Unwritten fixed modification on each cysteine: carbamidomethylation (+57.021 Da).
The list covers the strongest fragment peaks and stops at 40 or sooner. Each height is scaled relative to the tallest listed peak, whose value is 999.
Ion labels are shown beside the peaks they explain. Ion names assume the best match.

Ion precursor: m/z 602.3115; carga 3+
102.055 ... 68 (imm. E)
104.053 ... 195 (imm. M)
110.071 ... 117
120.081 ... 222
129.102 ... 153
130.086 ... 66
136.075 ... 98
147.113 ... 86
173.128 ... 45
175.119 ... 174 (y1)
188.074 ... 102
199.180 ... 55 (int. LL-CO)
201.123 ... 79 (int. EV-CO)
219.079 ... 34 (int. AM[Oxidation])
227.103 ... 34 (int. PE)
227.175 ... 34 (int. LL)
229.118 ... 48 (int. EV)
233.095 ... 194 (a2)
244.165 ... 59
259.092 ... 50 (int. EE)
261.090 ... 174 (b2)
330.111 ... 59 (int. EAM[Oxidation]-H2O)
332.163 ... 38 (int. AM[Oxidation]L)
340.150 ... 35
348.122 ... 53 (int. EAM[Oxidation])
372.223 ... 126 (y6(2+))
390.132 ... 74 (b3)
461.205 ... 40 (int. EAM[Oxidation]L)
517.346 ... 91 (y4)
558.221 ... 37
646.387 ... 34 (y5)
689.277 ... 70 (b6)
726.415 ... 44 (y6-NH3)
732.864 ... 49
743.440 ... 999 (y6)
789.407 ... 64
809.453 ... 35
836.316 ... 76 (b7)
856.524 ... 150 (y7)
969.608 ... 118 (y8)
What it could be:
* MEEVEAM[Oxidation]LLPETLKR	secure
Modifications: oxidation on M7 | Elemental formula: C77H133N19O26S2 | Precursor mass error: +0.9 ppm | Intensity explained: 73% | Taxon: Homo sapiens

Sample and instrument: Organisms in this study: Homo sapiens and Mycobacterium tuberculosis H37Rv. Sample details: material: exhaled breath condensate; extract: total protein, trypsin digest. The enzyme used for digestion was trypsin. Instrument | Q Exactive HF-X.